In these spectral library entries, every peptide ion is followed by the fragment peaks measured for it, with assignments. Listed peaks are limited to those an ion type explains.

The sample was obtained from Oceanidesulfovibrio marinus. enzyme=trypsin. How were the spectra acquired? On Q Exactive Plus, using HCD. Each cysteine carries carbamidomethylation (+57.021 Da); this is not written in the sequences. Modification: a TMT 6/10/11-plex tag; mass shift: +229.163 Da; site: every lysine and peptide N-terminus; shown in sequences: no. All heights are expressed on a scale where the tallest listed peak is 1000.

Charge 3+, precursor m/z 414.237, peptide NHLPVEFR
[481.271, 1000] [b2]|[647.349, 676] [y5]|[110.071, 589] [imm. H]|[344.212, 377] [b1]|[453.276, 344] [a2]
[322.186, 318] [y2]|[241.139, 286] [b2++]|[324.178, 232] [y5++]|[169.133, 229] [int PV-CO]|[230.169, 184] [whole tag]
[451.229, 179] [y3]|[175.118, 177] [y1]|[550.296, 154] [y4]|[197.128, 91] [int PV]|[158.092, 73] [y1-NH3]
[594.356, 70] [b3]|[326.170, 68] [int PVE]|[120.080, 62] [imm. F]|[305.160, 59] [y2-NH3]|[630.322, 34] [y5-NH3]
[464.245, 33] [b2-NH3]
Confidence: confident, 99%